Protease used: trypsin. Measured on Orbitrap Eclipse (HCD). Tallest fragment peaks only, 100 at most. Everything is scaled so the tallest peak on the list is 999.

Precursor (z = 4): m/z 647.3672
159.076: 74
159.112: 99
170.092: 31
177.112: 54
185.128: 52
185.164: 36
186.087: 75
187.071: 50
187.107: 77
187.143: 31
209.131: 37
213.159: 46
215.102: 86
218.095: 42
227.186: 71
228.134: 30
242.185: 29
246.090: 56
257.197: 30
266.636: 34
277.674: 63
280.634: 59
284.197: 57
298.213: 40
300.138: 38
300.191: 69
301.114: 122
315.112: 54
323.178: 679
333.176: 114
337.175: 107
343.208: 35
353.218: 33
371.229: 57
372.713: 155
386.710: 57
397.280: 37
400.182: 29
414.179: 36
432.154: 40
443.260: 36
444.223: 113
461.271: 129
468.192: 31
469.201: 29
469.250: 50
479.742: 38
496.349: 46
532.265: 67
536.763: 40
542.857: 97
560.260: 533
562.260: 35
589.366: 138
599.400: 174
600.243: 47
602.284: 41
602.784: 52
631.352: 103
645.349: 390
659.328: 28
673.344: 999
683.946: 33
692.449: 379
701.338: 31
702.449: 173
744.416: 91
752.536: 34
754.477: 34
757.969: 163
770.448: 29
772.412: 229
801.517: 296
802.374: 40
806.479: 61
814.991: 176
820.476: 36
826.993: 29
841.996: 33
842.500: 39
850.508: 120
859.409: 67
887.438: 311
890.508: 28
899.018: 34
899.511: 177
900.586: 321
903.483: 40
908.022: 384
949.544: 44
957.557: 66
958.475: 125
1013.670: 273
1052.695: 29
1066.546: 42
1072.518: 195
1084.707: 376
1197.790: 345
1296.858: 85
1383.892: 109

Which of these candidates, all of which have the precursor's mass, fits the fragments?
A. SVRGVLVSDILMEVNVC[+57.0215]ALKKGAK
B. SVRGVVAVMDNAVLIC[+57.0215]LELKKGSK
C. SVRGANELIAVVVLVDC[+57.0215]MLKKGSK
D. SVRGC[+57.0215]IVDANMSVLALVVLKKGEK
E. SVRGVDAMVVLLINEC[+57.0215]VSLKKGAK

Selected: D, SVRGC[+57.0215]IVDANMSVLALVVLKKGEK. Tally of matched b and y ions: 2 for A, 3 for B, 3 for C, 34 for D and 2 for E.

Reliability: almost certain
Assignments: 159.076 internal DA-CO, 159.112 a2, 185.128 internal LA, 185.164 internal IV-CO, 186.087 internal AN, 187.071 internal DA, 187.107 b2, 213.159 internal IV, 215.102 internal VD, 218.095 internal NM-CO, 242.185 internal LK, 246.090 internal NM, 257.197 internal KK, 280.634 b5^2, 284.197 internal VLA, 298.213 internal LAL, 300.191 internal SVL, 301.114 internal DAN, 333.176 y3, 337.175 b6^2, 343.208 b3, 371.229 internal SVLA, 386.710 b7^2, 397.280 internal VLAL, 400.182 internal VDAN, 432.154 internal DANM, 443.260 y4-H2O, 444.223 b8^2, 461.271 y4, 479.742 b9^2, 532.265 a5, 536.763 b10^2, 542.857 y10^2, 560.260 b5, 589.366 y5, 599.400 y11^2, 602.284 b11^2, 602.784 b11^2+i, 645.349 a6, 673.344 b6, 692.449 y13^2, 702.449 y6, 744.416 a7, 757.969 y14^2, 772.412 b7, 801.517 y7, 806.479 y15-NH3^2, 814.991 y15^2, 841.996 y16-NH3^2, 842.500 y16-NH3^2+i, 850.508 y16^2, 887.438 b8, 899.018 y17-H2O^2, 899.511 y17-NH3^2, 900.586 y8, 908.022 y17^2, 957.557 y18^2, 958.475 b9, 1013.670 y9, 1072.518 b10, 1084.707 y10, 1197.790 y11, 1296.858 y12, 1383.892 y13